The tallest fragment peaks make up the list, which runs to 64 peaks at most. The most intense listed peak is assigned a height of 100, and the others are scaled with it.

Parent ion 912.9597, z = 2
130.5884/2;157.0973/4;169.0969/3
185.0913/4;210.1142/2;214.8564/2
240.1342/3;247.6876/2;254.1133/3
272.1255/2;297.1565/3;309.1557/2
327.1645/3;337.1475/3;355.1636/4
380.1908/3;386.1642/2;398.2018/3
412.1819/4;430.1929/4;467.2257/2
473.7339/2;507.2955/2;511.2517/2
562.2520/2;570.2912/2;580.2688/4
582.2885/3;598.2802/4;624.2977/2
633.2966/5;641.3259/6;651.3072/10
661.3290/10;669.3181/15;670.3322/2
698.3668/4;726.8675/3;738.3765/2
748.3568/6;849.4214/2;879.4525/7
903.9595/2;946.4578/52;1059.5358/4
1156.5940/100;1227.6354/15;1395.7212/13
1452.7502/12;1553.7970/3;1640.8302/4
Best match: SPSTGPAAPIPTSPSTSGGR
Posterior probability: 99%
Mods: none; Bond coverage: 11 of 19; Termini: one end was not made by the enzyme
Assignments: y7 661.3290 | y8 +S 748.3568 | y9 +T 849.4214 | y10 +P 946.4578 | y10²⁺ 473.7339 | y11 +I 1059.5358 | y12 +P 1156.5940 | y13 +A 1227.6354 | y15 +PA 1395.7212 | y15²⁺ 698.3668 | y16 +G 1452.7502 | y16²⁺ 726.8675 | y17 +T 1553.7970 | y18 +S 1640.8302 | b2 +SP 185.0913 | b3 +S 272.1255 | b5 +TG 430.1929 | b7 +PA 598.2802 | b8 +A 669.3181 | b10 +PI 879.4525 | y12-NH3²⁺ 570.2912 | y14-NH3²⁺ 641.3259 | b3-H2O 254.1133 | b4-H2O 355.1636 | b5-H2O 412.1819 | b7-H2O 580.2688 | b8-H2O 651.3072 | a2 157.0973 | precursor-H2O²⁺ 903.9595 | internal-PA 169.0969 | internal-PAA 240.1342 | internal-GPAA 297.1565 | internal-TGPA 327.1645 | internal-PSTGPA 511.2517

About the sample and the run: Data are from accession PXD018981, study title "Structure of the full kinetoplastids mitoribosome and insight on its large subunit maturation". Species listed for the study: Leishmania tarentolae and Trypanosoma cruzi cruzi. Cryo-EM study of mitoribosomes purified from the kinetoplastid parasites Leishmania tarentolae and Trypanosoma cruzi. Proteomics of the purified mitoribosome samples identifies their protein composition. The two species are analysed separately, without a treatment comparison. Digestion of the proteins employed trypsin. The instrument was Q Exactive.